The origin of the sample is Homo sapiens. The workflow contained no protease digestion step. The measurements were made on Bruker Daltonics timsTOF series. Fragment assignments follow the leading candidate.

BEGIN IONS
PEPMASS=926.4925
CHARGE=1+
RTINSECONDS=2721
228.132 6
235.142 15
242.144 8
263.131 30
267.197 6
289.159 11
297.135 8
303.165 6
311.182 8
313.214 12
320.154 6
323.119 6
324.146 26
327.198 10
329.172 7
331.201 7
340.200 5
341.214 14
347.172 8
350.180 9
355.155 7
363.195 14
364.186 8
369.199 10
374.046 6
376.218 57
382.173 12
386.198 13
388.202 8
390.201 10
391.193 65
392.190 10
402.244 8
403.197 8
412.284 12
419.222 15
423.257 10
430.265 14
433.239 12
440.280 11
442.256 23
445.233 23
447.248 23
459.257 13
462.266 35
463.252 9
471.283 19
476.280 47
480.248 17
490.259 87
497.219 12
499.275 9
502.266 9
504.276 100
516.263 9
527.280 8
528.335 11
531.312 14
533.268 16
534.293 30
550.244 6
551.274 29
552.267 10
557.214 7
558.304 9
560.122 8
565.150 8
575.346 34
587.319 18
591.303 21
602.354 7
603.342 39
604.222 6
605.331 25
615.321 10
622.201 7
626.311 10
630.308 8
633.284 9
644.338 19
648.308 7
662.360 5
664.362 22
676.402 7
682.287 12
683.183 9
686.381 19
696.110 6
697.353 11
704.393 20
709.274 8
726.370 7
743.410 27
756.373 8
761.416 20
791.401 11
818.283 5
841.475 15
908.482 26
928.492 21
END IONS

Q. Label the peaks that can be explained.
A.
mz,ion
504.276,b5
376.218,b3
476.280,a5
603.342,b6
575.346,a6
263.131,b2
551.274,y6
743.410,b8-H2O
324.146,y3
908.482,precursor-H2O
447.248,b4
664.362,y7
761.416,b8
704.393,b7
686.381,b7-H2O
480.248,y5
533.268,y6-H2O
235.142,a2
341.214,VIAG internal
242.144,IAG internal
329.172,AGVT internal
676.402,a7
228.132,AGV internal

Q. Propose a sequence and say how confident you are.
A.
#1 YVIAGVTGF (almost certain)

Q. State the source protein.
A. Atlastin-1 (ATL1, Q8WXF7), residues 459 to 467.